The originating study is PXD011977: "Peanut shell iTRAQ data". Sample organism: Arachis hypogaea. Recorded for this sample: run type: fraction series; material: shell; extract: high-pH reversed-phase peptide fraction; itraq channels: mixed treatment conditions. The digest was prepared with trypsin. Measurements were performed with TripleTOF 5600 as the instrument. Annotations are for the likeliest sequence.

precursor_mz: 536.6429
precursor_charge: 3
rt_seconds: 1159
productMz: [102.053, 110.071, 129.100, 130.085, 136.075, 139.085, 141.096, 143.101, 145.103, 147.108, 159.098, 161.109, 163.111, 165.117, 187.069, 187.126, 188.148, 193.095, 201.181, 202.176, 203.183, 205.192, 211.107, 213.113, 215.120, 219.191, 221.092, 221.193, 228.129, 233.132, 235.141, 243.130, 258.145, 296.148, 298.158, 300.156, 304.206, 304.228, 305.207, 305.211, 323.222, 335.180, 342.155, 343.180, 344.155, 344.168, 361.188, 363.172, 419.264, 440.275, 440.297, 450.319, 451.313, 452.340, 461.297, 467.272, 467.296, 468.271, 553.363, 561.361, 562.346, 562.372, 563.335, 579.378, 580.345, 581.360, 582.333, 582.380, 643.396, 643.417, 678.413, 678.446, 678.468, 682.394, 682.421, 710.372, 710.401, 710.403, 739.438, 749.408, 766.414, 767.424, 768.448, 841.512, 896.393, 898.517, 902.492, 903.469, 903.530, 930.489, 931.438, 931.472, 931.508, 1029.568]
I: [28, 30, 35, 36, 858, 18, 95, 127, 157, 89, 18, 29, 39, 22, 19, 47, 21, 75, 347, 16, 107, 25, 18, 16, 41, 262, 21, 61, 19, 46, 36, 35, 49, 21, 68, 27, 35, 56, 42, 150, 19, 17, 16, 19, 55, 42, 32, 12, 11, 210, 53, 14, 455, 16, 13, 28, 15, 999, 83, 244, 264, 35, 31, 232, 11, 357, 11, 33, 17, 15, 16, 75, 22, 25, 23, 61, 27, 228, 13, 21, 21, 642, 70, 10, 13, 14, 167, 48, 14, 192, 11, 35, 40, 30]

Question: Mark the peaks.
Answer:
451.313 → y1+
579.378 → y2+
678.446 → y3+
841.512 → y4+
468.271 → b1+
581.360 → b2+
710.403 → b3+
767.424 → b4+
930.489 → b5+
1029.568 → b6+
562.346 → y2-NH3+
749.408 → b4-H2O+
553.363 → a2+
902.492 → a5+
193.095 → int(GY-CO)
221.092 → int(GY)
300.156 → int(IEG)
136.075 → immonium Y
305.211 → cleaved tag

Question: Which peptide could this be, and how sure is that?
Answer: [iTRAQ8plex]-YIEGYVQK[iTRAQ8plex]
Confidence: 0.99
Close rivals: -

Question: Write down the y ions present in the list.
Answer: y1, y2, y3 and y4.

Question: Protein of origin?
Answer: Clathrin heavy chain (Ahy_A07g031850, A0A445C5B9), residues 813 to 820; it is shared, with other genes numbering 4.

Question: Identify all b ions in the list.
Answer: b1, b2, b3, b4, b5 and b6.